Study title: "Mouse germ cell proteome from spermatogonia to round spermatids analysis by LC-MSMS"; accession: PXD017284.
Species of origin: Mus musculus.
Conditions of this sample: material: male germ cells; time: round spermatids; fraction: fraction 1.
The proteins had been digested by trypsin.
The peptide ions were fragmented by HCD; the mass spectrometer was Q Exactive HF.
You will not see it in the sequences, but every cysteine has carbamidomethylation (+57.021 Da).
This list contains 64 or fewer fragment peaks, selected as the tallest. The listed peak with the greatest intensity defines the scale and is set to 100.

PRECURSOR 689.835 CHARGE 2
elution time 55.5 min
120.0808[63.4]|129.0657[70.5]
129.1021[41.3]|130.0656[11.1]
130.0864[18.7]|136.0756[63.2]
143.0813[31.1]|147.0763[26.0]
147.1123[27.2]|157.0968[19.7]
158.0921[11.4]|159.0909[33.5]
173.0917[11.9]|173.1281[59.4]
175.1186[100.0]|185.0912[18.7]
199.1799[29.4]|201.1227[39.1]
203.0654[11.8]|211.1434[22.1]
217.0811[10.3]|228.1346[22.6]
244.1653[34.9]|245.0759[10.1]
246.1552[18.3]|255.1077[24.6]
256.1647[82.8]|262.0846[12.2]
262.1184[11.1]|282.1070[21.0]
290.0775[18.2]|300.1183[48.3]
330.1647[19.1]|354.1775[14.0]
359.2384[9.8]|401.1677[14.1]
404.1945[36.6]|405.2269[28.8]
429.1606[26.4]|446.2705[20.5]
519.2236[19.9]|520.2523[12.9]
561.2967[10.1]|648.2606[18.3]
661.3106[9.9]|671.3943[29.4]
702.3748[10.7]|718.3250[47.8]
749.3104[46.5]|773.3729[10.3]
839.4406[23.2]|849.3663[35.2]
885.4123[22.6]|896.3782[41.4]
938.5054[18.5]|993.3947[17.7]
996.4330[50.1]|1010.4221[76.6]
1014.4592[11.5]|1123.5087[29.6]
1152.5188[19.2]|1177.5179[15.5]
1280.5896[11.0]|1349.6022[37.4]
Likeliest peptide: AALINFTEDCPK
Confidence in the match: 99%
Next best: none in contention
Calculated monoisotopic mass: 1377.6599 Da
Cleavages seen: 10 of 11
Specificity: one end was not made by the enzyme
Ions assigned: 256.1647 b_3+ | 1010.4221 y_8+ | 120.0808 immonium F | 749.3104 y_6+ | 896.3782 y_7+ | 129.1021 y_1-H2O+ | 404.1945 y_3+ | 244.1653 y_2+ | 143.0813 b_2+ | 1123.5087 y_9+ | 147.1123 y_1+ | 519.2236 y_4+ | 130.0864 y_1-NH3+ | 648.2606 y_5+ | 993.3947 y_8-NH3+